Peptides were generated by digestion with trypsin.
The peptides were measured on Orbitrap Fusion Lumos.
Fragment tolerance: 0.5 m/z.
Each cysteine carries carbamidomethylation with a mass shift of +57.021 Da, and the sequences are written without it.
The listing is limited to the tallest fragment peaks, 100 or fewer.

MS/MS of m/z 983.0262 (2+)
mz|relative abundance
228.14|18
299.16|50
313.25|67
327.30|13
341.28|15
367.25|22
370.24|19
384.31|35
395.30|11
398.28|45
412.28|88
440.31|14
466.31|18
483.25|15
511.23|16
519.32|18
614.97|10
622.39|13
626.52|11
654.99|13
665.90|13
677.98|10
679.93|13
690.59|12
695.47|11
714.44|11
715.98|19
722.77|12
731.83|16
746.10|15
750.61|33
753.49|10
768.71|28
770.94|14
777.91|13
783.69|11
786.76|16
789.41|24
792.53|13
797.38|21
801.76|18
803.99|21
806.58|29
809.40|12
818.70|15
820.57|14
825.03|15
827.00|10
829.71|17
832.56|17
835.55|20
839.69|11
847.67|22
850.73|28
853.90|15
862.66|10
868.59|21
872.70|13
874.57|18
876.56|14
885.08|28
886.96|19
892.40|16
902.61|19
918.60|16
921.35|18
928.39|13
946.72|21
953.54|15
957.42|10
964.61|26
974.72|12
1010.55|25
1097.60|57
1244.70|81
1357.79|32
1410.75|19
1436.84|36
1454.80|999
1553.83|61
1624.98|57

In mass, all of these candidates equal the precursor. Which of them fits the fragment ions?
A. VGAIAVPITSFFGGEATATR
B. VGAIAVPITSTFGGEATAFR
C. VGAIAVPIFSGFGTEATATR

C
Matched b and y ions per candidate: 11 for A, 11 for B and 16 for C.

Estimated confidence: 99%
Peak identities: a4 313.25, a5 384.31, b5 412.28, y8-NH3 789.41, y16-H2O++ 803.99, y8 806.58, b9-H2O 850.73, b9 868.59, y10 1010.55, y11 1097.60, y12 1244.70, y13 1357.79, y14-H2O 1436.84, y14 1454.80, y15 1553.83, y16 1624.98